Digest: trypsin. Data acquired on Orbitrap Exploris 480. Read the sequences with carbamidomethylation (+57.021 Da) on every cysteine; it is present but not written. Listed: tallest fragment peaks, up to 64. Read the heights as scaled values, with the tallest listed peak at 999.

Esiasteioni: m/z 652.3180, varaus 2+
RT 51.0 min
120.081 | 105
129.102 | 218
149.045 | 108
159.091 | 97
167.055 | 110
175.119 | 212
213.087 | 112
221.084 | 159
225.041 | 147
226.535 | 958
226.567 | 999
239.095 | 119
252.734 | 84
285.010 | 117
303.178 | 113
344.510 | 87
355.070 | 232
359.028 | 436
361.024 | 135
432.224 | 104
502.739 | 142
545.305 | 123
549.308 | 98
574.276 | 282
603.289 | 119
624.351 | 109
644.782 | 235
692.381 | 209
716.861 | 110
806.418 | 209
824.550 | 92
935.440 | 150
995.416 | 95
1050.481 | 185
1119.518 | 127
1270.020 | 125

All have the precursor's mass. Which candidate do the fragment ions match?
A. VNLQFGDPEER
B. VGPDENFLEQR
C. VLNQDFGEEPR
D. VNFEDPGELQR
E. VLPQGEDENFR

B - VGPDENFLEQR.

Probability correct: 99%
Annotated peaks: 120.081 (imm. F), 129.102 (a2+), 175.119 (y1+), 303.178 (y2+), 432.224 (y3+), 545.305 (y4+), 574.276 (y9++), 692.381 (y5+), 806.418 (y6+), 935.440 (y7+), 1050.481 (y8+)